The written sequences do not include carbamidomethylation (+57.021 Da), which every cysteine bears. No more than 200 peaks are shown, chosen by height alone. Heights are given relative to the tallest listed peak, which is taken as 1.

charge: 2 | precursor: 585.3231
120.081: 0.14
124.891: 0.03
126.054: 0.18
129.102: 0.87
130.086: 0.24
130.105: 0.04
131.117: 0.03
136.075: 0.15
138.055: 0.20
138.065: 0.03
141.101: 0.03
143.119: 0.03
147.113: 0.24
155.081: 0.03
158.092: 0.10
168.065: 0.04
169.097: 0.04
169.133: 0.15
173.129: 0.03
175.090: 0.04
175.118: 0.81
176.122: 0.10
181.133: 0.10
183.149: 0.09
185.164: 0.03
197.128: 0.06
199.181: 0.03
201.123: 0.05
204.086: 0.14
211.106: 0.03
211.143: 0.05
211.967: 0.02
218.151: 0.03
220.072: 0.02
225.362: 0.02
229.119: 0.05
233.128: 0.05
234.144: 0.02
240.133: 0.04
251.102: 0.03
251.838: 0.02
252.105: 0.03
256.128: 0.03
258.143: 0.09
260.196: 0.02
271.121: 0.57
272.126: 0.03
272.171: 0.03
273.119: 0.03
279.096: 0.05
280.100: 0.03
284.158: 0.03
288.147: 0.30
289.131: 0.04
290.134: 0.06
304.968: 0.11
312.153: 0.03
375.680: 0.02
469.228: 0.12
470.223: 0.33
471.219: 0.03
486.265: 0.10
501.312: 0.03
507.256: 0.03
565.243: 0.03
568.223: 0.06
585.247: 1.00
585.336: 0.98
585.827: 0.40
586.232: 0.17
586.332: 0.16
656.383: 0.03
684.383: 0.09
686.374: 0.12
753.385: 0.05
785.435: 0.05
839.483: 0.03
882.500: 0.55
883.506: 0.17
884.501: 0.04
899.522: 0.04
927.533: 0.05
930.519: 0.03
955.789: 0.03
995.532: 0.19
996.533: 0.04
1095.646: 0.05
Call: MRPVSLPVDR (confidence 90%)
Modified residues: none
Backbone bonds with an ion: 4 of 9
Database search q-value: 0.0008
Protein: Rho GTPase-activating protein 29 (Arhgap29, Q8CGF1)
Protein positions: 1024-1033
Species: Mus musculus
Neutral mass: 1168.632 Da
Labelled peaks: 158.092 -> y(1)-NH3, 175.118 -> y(1), 176.122 -> y(1) iso1, 271.121 -> b(2)-NH3, 272.126 -> b(2)-NH3 iso1, 273.119 -> y(2)-NH3, 284.158 -> int(PVS), 288.147 -> b(2), 312.153 -> int(PVD), 486.265 -> y(4), 684.383 -> b(6), 686.374 -> y(6), 882.500 -> y(8), 883.506 -> y(8) iso1, 995.532 -> b(9), 996.533 -> b(9) iso1

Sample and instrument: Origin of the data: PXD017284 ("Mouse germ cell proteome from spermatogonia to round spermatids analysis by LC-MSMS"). Material from Mus musculus was analysed. Experimental condition: material: male germ cells; fraction: fraction 4. Enzyme: trypsin. Mass spectrometer: Q Exactive HF. Fragmentation method: HCD.